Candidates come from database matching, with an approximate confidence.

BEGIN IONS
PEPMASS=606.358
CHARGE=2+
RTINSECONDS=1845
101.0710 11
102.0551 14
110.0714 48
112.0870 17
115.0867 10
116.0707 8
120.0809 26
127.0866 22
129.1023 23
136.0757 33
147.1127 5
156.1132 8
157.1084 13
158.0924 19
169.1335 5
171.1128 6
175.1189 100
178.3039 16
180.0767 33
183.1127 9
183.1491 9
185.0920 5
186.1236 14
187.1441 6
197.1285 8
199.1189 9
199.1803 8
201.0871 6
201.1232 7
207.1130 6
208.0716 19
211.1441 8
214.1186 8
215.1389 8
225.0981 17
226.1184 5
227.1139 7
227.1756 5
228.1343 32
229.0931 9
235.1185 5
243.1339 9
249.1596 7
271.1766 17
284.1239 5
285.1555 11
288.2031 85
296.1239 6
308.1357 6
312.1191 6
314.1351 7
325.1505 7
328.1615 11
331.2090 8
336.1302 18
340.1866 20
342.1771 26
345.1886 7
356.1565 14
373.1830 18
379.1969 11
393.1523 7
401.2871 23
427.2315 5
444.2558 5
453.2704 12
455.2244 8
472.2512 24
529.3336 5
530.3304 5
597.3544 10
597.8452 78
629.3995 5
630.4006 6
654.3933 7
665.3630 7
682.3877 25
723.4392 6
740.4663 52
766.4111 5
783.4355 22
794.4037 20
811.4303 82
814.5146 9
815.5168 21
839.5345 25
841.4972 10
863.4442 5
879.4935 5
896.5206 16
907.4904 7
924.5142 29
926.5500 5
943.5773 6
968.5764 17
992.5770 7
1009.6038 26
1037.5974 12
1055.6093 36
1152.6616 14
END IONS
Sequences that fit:
1) RSEVPLELIR | very strong, 99%
Modifications: none; Chemical formula: C53H94N16O16; Calculated mass: 1210.7034 Da; Backbone bonds with an ion: 9 of 9; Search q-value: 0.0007; From protein: P97 cofactor p47 (O3P69_011460, A0AAW0T7K4); Location: 221-230; Species: Scylla paramamosain
Peak identities:
175.1189: y1
288.2031: y2
401.2871: y3
530.3304: y4
740.4663: y6
839.5345: y7
968.5764: y8
1055.6093: y9
373.1830: b3
472.2512: b4
285.1555: b5(2+)
682.3877: b6
811.4303: b7
924.5142: b8
1037.5974: b9
157.1084: y1-18
158.0924: y1-17
271.1766: y2-17
723.4392: y6-17
227.1139: b2-17
356.1565: b3-17
455.2244: b4-17
665.3630: b6-17
794.4037: b7-17
907.4904: b8-17
345.1886: a3
444.2558: a4
654.3933: a6
783.4355: a7
896.5206: a8
1009.6038: a9
597.3544: parent-18(2+)
597.8452: parent-17(2+)
169.1335: internal VP-28
183.1491: internal PL-28
197.1285: internal VP
199.1803: internal LI-28
211.1441: internal PL
215.1389: internal LE-28
227.1756: internal LI
243.1339: internal LE
340.1866: internal PLE
453.2704: internal PLEL
102.0551: imm(E)
112.0870: imm(R-17)

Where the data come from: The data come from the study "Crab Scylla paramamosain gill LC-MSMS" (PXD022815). The origin of the sample is Scylla paramamosain. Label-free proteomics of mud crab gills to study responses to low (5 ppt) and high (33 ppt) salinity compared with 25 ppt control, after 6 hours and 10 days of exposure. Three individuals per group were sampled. Enzyme used for proteolysis: trypsin. Data were collected with HCD fragmentation on Orbitrap Fusion Lumos.